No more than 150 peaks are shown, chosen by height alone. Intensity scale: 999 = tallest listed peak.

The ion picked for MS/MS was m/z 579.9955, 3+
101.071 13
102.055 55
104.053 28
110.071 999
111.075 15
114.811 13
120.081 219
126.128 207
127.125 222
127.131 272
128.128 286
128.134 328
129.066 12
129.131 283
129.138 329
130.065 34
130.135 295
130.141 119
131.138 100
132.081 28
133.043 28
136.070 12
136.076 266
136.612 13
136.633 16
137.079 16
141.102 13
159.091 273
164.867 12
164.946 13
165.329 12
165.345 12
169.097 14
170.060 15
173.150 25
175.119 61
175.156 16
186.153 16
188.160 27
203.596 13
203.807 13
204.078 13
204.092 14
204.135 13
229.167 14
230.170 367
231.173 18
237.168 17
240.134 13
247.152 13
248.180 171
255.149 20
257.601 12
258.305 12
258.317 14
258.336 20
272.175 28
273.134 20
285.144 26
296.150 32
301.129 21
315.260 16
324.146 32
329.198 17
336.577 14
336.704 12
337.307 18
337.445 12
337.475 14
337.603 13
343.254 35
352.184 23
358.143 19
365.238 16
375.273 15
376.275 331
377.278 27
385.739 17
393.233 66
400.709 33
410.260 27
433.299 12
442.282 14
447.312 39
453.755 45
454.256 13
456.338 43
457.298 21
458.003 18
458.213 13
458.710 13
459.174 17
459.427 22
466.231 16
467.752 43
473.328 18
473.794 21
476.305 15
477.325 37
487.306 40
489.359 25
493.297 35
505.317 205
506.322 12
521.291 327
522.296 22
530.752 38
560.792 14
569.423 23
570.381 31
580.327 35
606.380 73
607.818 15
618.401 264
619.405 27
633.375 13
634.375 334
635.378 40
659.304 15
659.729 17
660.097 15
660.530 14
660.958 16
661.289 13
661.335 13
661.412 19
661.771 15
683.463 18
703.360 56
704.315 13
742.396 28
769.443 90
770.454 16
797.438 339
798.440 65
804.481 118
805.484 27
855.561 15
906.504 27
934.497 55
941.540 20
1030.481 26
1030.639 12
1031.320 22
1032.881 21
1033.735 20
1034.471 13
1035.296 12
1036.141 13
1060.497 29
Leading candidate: (tmt)-YQLYHWLEK(tmt), probability 99%
Modifications: a TMT 6/10/11-plex tag on the N-terminus and a TMT 6/10/11-plex tag on K9
Calculated mass: 1736.9656 Da
Precursor error: -0.5 ppm
Backbone bonds with an ion: 8 of 8
Peaks accounted for:
Q immonium	101.071
E immonium	102.055
H immonium	110.071
H immonium M+1	111.075
tag reporter	126.128
tag reporter	127.125
tag reporter	127.131
tag reporter	128.128
tag reporter	128.134
tag reporter	129.131
tag reporter	129.138
tag reporter	130.135
tag reporter	130.141
tag reporter	131.138
Y immonium	136.076
Y immonium M+1	137.079
W immonium	159.091
tag ion	230.170
tag ion M+1	231.173
internal YH-28	273.134
internal HW-28	296.150
internal YH	301.129
internal HW	324.146
a_1	365.238
y_1	376.275
y_1 M+1	377.278
b_1	393.233
b_5^2	467.752
y_2-18	487.306
a_2	493.297
y_2	505.317
y_2 M+1	506.322
b_2	521.291
b_2 M+1	522.296
b_6^2	560.792
a_3	606.380
y_3	618.401
y_3 M+1	619.405
b_3	634.375
b_3 M+1	635.378
a_4	769.443
b_4	797.438
b_4 M+1	798.440
y_4	804.481
y_4 M+1	805.484
a_5	906.504
b_5	934.497
y_5	941.540

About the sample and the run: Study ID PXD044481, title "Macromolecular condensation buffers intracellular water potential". The sample material stems from Mus musculus. The sample: material: primary lung fibroblasts; tmt channels: control, hypoosmotic, hyperosmotic, low temperature, high temperature (duplicates) mixed in one run. Protease used: trypsin. Fragmentation by HCD; spectra measured on Q Exactive.